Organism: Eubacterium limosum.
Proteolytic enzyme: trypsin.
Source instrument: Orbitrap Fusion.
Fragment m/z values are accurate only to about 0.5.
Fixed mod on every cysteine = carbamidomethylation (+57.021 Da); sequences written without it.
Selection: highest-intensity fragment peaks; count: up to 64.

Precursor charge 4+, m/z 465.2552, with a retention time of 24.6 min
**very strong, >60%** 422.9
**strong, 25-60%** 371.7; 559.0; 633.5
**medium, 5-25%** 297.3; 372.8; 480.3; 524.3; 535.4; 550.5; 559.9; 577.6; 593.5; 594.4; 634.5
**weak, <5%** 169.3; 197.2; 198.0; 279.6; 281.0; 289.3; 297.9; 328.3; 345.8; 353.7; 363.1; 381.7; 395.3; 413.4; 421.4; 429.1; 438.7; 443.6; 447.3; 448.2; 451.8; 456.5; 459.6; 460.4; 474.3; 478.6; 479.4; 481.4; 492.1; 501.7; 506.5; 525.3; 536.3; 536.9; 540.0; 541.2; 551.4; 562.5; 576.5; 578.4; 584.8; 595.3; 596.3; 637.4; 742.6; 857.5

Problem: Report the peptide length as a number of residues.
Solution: 17 amino acid residues.

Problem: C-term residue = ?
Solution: Lysine, written K.

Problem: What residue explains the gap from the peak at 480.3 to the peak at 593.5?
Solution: Gap 113.2: leucine or isoleucine (L/I), residue mass 113.1.

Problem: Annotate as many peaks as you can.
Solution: 742.6 [y7+], 371.7 [y7++], 535.4 [y10++], 633.5 [y12++], 422.9 [y12+++], 577.6 [y16+++], 480.3 [b4+], 593.5 [b5+], 297.3 [b5++], 395.3 [b7++], 451.8 [b8++], 559.0 [b10++], 481.4 [b4+ 13C], 594.4 [b5+ 13C]

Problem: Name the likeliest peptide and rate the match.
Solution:
1) KLTHLPVIVDPSHGCGK [confident, 99%]